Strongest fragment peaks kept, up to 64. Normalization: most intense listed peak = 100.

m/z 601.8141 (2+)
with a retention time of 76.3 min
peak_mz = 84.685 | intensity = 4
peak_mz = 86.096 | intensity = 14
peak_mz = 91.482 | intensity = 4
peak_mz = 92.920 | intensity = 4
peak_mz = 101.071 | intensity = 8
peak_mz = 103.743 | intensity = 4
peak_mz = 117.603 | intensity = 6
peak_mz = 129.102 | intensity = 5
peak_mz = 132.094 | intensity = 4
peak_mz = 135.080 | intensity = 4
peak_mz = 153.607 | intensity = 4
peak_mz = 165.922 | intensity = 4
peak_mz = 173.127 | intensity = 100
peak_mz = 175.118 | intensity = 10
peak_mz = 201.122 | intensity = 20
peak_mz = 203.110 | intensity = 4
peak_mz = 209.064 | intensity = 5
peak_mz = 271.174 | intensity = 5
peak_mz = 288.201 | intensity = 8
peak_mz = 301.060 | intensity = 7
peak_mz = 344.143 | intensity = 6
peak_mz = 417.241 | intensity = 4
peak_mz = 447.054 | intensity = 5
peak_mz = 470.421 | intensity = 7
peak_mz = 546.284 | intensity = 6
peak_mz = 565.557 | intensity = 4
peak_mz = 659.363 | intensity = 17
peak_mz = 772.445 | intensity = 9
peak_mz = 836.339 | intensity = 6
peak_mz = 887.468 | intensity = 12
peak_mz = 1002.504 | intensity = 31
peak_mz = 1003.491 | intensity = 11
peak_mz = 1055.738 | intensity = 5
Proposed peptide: TVDDIIEELR (prob. 0.99)
Molecular formula: C51H87N13O20
Mass error: -4.5 ppm
Matched intensity: 70%
From protein: Sulfate adenylyltransferase subunit 2 (cysD, A0A0K2G762)
Measured neutral mass: 1201.614 Da
Annotated peaks:
175.118: y1+
288.201: y2+
417.241: y3+
546.284: y4+
659.363: y5+
772.445: y6+
887.468: y7+
1002.504: y8+
201.122: b2+
271.174: y2-NH3+
173.127: a2+
344.143: internal-DDI
86.096: L/I immonium

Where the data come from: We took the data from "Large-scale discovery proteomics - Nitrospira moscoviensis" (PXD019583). Sample from Nitrospira moscoviensis. Sample conditions: run type: fraction series; strain: M-1; genome: NZ_CP011801.1; material: cells; medium: NOB mineral salts medium with nitrite; setting: membrane bioreactor, steady state; extract: soluble protein fraction, high pH reversed-phase fractionated; fraction: high pH fraction 2. Digested with trypsin. These spectra were measured on Q Exactive.